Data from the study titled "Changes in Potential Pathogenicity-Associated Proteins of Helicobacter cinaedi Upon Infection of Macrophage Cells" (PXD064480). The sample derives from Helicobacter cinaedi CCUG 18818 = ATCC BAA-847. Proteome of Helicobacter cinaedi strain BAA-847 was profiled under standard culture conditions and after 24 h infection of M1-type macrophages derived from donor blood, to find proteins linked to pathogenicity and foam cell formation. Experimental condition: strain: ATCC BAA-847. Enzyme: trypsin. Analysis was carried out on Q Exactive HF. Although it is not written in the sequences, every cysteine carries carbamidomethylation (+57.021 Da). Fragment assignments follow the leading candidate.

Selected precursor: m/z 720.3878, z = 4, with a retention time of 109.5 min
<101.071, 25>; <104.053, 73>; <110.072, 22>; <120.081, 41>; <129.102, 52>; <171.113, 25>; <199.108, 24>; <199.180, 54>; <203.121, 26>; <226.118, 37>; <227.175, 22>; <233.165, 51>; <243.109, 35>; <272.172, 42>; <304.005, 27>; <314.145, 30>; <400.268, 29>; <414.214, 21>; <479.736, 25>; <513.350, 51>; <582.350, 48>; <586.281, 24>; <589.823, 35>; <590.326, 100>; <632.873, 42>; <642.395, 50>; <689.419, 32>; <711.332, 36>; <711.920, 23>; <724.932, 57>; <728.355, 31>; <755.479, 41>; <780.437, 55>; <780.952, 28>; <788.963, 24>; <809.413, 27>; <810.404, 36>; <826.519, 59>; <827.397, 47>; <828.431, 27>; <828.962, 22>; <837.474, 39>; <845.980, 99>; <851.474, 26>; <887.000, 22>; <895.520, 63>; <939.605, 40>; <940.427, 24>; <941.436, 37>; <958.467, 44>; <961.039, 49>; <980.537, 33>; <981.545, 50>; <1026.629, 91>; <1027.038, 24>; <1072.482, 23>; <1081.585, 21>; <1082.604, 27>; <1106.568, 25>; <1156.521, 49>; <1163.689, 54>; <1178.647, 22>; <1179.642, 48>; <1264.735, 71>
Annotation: 101.071: a1, 104.053: Imm-M, 110.072: Imm-H, 243.109: internal NQ, 272.172: y2, 314.145: internal NQA, 400.268: y3, 414.214: b7(2+), 479.736: b8(2+), 513.350: y4, 582.350: y10(2+), 586.281: b10-NH3(2+), 632.873: y11(2+), 642.395: y5, 689.419: y12(2+), 711.332: b6-NH3, 724.932: y13(2+), 728.355: b6, 755.479: y6, 788.963: y14(2+), 809.413: b7-H2O, 810.404: b7-NH3, 826.519: y7, 837.474: y15-NH3(2+), 845.980: y15(2+), 887.000: y16-NH3(2+), 895.520: y16(2+), 939.605: y8, 941.436: b8-NH3, 958.467: b8, 961.039: y17(2+), 1026.629: y9, 1072.482: b9-NH3, 1163.689: y10, 1264.735: y11
Rank 1: QLKNEDVMMVNQAITHSLALEIKPR (0.99)
Elemental formula: C124H212N36O38S2
Monoisotopic mass: 2877.5205 Da
Cleavages seen: 18 of 24